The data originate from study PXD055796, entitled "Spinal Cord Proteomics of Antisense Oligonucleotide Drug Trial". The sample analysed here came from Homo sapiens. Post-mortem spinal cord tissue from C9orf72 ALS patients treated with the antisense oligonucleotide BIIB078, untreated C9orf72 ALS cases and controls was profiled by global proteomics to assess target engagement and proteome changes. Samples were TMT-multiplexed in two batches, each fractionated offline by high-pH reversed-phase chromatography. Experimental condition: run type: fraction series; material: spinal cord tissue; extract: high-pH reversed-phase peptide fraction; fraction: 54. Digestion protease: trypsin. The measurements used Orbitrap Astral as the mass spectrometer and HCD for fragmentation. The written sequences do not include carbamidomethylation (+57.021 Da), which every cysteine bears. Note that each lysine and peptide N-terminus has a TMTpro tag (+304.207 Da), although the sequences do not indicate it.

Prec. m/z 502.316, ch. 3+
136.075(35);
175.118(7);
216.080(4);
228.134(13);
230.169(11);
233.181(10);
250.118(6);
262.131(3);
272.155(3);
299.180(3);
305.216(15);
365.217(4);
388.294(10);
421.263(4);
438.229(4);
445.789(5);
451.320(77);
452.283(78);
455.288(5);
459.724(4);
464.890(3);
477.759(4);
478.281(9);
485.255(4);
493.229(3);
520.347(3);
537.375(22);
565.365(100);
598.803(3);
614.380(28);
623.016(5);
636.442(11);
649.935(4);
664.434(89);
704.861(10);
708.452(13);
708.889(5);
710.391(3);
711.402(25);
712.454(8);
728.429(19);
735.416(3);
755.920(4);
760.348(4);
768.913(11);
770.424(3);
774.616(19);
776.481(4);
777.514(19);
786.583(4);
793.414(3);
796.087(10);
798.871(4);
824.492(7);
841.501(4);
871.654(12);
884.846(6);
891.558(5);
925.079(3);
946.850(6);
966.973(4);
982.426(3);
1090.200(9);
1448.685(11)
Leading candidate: FLVLNYK
Assignment confidence: 0.99
Other contenders: nothing close
Calculated mass: 1503.9310 Da; Matched intensity: 66%; Bonds covered: 6 of 6; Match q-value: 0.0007; Source protein: Prostaglandin reductase 2 (PTGR2, Q8N8N7); Protein positions: 287-293; Measured neutral mass: 1503.926 Da; Order taken from the database: none
Annotation: 451.32 (y1) | 614.38 (y2) | 728.43 (y3) | 841.50 (y4) | 421.26 (y4²⁺) | 452.28 (b1) | 565.37 (b2) | 664.43 (b3) | 777.51 (b4) | 891.56 (b5) | 299.18 (y2-NH3²⁺) | 711.40 (y3-NH3) | 824.49 (y4-NH3) | 537.38 (a2) | 636.44 (a3) | 228.13 (internal LN) | 136.08 (immonium Y) | 305.22 (tag ion)